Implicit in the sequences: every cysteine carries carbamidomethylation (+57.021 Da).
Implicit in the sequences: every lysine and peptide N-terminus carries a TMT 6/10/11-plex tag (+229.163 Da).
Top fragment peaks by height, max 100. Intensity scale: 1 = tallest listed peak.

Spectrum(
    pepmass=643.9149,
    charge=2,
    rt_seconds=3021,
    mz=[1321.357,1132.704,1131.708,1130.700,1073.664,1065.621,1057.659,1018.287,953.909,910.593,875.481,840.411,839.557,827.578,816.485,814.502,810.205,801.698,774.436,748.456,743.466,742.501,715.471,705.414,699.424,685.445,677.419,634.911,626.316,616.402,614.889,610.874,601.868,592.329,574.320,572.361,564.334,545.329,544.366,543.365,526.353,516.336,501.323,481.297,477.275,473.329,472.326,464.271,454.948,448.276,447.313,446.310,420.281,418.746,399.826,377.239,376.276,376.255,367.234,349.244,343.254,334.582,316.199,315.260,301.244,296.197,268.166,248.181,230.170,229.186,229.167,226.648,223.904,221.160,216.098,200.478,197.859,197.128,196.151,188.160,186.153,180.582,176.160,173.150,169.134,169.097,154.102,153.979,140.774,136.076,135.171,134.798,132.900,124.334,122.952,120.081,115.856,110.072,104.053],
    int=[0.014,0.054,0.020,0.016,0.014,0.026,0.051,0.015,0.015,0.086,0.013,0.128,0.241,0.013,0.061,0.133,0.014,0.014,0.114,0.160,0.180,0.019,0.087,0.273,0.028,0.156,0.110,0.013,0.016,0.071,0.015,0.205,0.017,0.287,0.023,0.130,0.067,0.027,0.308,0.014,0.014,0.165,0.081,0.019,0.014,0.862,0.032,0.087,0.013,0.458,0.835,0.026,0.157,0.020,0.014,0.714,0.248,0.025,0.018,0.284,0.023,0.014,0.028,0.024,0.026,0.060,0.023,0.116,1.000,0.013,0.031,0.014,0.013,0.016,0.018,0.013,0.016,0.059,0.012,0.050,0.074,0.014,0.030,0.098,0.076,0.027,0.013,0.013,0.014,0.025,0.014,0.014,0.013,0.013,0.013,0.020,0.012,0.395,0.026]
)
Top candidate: FAPVVAPK
Confidence: 98%
Not ruled out: n/a
Molecular formula: C57[13C]8H105N11[15N]2O13
Theoretical neutral mass: 1285.8164 Da
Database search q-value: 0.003
Protein match: Zyxin (Zyx, Q62523)
Protein positions: 26-33
Observed mass: 1285.815 Da
Peak labels:
- 120.081: F immonium
- 230.170: whole tag
- 268.166: internal APV
- 296.197: internal PVV
- 349.244: a1+
- 367.234: internal APVV
- 376.276: y1+
- 377.239: b1+
- 420.281: y6++
- 448.276: b2+
- 473.329: y2+
- 526.353: y3-H2O+
- 544.366: y3+
- 545.329: b3+
- 634.911: prec-H2O++
- 715.471: a5+
- 742.501: y5+
- 743.466: b5+
- 814.502: b6+
- 839.557: y6+
- 910.593: y7+

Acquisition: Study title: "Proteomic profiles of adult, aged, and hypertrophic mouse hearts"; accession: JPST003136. The sample under study is from Mus musculus. Recorded for this sample: strain: C57BL/6J; material: heart left ventricle. Proteolysis: trypsin. The fragmentation method was HCD, and the measurements were made on Q Exactive.